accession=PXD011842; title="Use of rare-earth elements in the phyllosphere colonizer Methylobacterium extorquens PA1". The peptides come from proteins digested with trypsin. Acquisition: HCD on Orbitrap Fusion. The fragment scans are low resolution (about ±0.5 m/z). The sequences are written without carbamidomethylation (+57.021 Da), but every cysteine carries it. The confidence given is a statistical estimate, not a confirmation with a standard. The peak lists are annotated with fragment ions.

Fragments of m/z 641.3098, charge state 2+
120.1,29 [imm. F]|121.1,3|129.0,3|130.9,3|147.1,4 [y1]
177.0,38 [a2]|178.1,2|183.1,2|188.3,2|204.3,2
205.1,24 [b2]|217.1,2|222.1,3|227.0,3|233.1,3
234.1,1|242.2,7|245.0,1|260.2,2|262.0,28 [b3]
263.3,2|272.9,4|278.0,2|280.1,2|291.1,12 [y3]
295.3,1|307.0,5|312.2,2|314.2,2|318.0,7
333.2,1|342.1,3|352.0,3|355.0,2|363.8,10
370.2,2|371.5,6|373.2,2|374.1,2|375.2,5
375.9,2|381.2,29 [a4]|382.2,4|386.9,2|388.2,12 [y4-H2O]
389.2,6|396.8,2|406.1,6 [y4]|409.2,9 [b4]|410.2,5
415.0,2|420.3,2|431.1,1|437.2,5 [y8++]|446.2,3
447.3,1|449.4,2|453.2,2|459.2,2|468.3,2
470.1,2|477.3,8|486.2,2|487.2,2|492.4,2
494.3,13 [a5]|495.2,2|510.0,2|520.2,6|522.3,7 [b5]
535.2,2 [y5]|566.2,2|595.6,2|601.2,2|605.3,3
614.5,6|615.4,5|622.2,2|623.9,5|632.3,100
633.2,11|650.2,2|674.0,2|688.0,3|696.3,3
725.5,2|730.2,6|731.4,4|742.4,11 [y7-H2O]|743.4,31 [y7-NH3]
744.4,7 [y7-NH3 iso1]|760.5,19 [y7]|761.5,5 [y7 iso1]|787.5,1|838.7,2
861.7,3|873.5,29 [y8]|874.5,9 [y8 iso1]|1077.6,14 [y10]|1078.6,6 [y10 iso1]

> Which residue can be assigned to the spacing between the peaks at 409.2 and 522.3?
Delta = 113.1; match: leucine or isoleucine (L/I) (residue mass 113.1).

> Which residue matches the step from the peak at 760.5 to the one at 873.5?
The residue matching the gap of 113.0 is leucine or isoleucine (L/I), residue mass 113.1.

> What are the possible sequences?
* GFGFIQPEDGSK, 99%

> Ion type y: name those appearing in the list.
y1, y3, y4, y5, y7, y8 and y10.

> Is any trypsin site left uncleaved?
No, none.

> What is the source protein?
Cold-shock protein (cspE, A0A1S1P5F5), residues 14 to 25.

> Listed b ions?
b2, b3, b4 and b5.